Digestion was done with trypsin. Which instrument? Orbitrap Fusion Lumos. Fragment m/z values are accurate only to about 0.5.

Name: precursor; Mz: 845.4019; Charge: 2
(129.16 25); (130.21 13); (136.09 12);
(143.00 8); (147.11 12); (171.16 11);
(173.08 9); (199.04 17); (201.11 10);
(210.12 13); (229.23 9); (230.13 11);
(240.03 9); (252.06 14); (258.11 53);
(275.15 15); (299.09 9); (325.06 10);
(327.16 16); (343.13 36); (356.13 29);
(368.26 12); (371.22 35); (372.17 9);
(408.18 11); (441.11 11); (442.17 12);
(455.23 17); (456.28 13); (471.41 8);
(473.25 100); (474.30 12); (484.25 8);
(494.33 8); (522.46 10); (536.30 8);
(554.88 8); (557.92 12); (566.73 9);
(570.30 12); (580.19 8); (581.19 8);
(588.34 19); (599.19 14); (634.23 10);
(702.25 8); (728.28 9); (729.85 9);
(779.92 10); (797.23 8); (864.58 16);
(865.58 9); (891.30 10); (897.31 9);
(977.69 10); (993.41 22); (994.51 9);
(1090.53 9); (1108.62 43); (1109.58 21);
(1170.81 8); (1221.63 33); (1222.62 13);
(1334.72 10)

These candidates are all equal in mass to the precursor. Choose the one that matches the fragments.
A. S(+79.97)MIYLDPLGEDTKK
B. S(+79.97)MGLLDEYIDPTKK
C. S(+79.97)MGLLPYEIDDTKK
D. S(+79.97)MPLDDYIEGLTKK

Candidate B, S(+79.97)MGLLDEYIDPTKK. The b and y ion matches total 4 for A, 12 for B, 8 for C and 3 for D.

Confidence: 0.99
Peak labels: 147.11 is y1 | 275.15 is y2 | 473.25 is y4 | 588.34 is y5 | 864.58 is y7 | 993.41 is y8 | 1108.62 is y9 | 554.88 is y9^2+ | 1221.63 is y10 | 1334.72 is y11 | 299.09 is b2 | 356.13 is b3 | 129.16 is y1-18 | 455.23 is y4-18 | 570.30 is y5-18 | 1090.53 is y9-18 | 201.11 is b2-98 | 258.11 is b3-98 | 371.22 is b4-98 | 484.25 is b5-98 | 599.19 is b6-98 | 728.28 is b7-98 | 891.30 is b8-98 | 441.11 is a4 | 136.09 is Y immonium | 372.17 is b4-98 isotope | 474.30 is y4 isotope | 865.58 is y7 isotope | 994.51 is y8 isotope | 1109.58 is y9 isotope | 1222.62 is y10 isotope